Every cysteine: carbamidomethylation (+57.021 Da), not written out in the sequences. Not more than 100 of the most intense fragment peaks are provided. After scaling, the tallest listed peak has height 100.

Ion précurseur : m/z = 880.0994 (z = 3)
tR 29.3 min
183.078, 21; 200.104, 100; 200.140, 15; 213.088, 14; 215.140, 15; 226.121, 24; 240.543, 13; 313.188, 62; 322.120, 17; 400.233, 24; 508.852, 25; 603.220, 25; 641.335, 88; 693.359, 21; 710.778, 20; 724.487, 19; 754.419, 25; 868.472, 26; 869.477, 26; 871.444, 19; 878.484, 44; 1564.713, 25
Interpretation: AQLMPQGQMMVNAQNQNLGPSPQR, highly likely
PTMs: none
Calculated monoisotopic mass: 2637.2574 Da
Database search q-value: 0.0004
Residues whose order the peaks leave open: A1-Q2, M4-Q16, G19-S21, P22-R24
Matched peaks: b2-17 = 183.078; b2 = 200.104; PQ internal = 226.121; b3 = 313.188; y3 = 400.233; y6 = 641.335; y7 = 754.419; y8 = 868.472; y8 iso1 = 869.477

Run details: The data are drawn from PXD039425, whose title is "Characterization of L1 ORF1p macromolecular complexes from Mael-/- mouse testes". The sample was sourced from Mus musculus. Anti-ORF1p antibody on Dynabeads M-270 Epoxy, testis extracts; beads dissolved in SDS/DTT, in-solution trypsin digestion, desalting; nanoLC (UltiMate 3000, PicoFrit C18, 3-36% acetonitrile) on Q Exactive; Proteome Discoverer SEQUEST, PSM counts. Sample details: strain: C57BL/6; material: testis extract; genotype: Mael knockout; time: 3 months of age; treatment: anti-ORF1p immunoprecipitation; rnase treatment: none. The digesting enzyme was trypsin. Spectra were recorded on Q Exactive using HCD fragmentation.